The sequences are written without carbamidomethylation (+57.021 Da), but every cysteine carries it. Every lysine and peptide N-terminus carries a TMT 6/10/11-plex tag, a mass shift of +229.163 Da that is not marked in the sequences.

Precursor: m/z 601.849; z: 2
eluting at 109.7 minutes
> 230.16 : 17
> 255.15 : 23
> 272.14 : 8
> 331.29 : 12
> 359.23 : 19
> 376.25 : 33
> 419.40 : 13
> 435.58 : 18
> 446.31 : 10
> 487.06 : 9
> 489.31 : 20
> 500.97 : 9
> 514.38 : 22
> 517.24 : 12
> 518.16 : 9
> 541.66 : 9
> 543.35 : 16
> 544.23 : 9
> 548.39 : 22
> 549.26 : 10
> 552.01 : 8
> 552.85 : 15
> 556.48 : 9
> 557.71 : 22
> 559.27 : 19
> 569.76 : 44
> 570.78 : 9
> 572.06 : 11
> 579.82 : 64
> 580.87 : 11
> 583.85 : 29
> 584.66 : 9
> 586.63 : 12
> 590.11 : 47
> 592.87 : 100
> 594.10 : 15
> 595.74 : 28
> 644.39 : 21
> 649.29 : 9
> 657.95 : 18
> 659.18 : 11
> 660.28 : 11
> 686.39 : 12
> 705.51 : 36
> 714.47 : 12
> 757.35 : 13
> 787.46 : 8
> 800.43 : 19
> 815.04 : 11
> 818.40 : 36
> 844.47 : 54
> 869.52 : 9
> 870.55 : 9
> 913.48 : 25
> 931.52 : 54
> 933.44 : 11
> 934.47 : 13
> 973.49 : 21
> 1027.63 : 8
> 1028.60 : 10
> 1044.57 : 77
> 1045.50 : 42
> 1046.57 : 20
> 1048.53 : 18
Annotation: {"y2 +PR": 272.14, "y5 +GTL": 543.35, "y6 +T": 644.39, "y7 +I": 757.35, "y8 +S": 844.47, "b1 +E": 359.23, "b2 +S": 446.31, "b3 +I": 559.27, "b4 +T": 660.28, "b6 +GT": 818.40, "b7 +L": 931.52, "b8 +P": 1028.60, "y2-NH3": 255.15, "b6-H2O": 800.43, "b7-H2O": 913.48, "a1": 331.29, "parent-H2O++": 592.87}
Likeliest peptide: ESITGTLPR
Posterior probability: 0.99
PTMs: only the fixed ones; Chemical formula: C49[13C]4H92N13[15N]O17; Explained intensity: 34%; Protein: Plasma kallikrein (Klkb1, P14272); Position in protein: 81-89; Organism: Rattus norvegicus; Measured neutral mass: 1201.683 Da; Stretches of unproven order: G5-T6

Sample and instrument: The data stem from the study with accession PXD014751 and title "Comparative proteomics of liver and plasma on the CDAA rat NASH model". Origin (species): Rattus norvegicus. Experimental condition: strain: Han Wistar (RjHan:WI); time: 12 weeks on diet; diet: CDAA and CSAA animals mixed in one TMT plex. The digesting enzyme was trypsin. Spectra were recorded on Orbitrap Fusion Lumos using CID fragmentation. Fragment tolerance: 0.5 m/z.